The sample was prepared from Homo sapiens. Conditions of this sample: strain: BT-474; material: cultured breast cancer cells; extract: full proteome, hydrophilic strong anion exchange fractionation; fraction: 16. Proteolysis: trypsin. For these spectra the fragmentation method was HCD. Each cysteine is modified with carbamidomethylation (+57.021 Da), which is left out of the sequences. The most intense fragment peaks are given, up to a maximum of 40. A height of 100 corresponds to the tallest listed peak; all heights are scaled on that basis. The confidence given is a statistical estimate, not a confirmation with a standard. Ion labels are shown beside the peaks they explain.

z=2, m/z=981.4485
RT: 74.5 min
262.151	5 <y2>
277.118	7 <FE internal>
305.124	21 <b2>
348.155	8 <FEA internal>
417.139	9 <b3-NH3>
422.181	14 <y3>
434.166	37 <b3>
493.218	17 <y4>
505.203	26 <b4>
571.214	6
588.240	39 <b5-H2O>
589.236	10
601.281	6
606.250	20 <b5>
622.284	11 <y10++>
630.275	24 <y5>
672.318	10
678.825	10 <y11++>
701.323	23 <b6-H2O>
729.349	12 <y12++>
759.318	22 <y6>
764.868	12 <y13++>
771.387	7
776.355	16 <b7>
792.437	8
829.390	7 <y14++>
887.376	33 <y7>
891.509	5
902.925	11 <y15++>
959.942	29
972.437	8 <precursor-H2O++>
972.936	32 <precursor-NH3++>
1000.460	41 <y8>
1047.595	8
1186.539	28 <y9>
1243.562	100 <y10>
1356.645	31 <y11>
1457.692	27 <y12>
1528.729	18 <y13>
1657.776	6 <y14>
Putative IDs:
1. [+43.0058]-NFEATLGWLQEHACSR | firm
Modified residues: carbamylation on the N-terminus | Mass error: -1.3 ppm | Matched intensity: 88% | Cleavages seen: 14 of 15 | Organism: Homo sapiens | Precursor neutral mass: 1960.882 Da | Residues whose order the peaks leave open: S15-R16